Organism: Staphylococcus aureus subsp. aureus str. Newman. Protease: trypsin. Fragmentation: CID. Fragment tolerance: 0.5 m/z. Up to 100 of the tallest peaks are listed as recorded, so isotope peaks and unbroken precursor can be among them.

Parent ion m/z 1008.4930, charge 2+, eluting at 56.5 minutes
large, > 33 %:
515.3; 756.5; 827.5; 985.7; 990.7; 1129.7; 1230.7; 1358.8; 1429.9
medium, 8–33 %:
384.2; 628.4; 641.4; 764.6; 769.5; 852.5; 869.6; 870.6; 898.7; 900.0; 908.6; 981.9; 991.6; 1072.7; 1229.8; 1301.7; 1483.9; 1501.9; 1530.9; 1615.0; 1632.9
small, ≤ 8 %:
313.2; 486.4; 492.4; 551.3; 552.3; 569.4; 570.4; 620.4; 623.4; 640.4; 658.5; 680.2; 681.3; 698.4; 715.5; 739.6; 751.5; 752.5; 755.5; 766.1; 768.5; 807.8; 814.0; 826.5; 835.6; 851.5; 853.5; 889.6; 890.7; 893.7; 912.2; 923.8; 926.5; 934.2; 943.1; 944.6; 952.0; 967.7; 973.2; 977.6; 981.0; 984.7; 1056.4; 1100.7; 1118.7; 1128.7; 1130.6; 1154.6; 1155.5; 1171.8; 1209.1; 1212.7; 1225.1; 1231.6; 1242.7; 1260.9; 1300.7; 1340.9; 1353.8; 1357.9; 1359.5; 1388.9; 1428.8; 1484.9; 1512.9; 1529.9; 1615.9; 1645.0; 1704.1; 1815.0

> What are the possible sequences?
- LSNGNTAGATGSSAAQIMAQR(+10) [99%]

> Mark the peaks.
y(2) at 313.2, y(3) at 384.2, b(5) at 486.4, y(4) at 515.3, b(6)-18 at 569.4, b(6)-17 at 570.4, y(5) at 628.4, b(7)-18 at 640.4, b(7)-17 at 641.4, b(7) at 658.5, b(8)-17 at 698.4, y(6) at 756.5, y(16)(2+) at 766.1, b(9)-18 at 768.5, b(9)-17 at 769.5, y(7) at 827.5, b(10)-18 at 869.6, b(10)-17 at 870.6, y(8) at 898.7, y(19)(2+) at 908.6, b(11)-18 at 926.5, b(11) at 944.6, y(9)-18 at 967.7, y(9) at 985.7, y(10) at 1072.7, b(13)-18 at 1100.7, b(13) at 1118.7, y(11) at 1129.7, y(11) iso1 at 1130.6, b(14)-18 at 1171.8, y(12)-18 at 1212.7, y(12) at 1230.7, y(12) iso1 at 1231.6, b(15)-18 at 1242.7, b(15) at 1260.9, y(13) at 1301.7, y(14)-18 at 1340.9, y(14) at 1358.8, b(16) at 1388.9, y(15) at 1429.9, b(17)-18 at 1483.9, b(17) at 1501.9, y(16)-18 at 1512.9, y(16) at 1530.9, b(18)-18 at 1615.0, b(18) at 1632.9, y(17) at 1645.0, b(20)-17 at 1815.0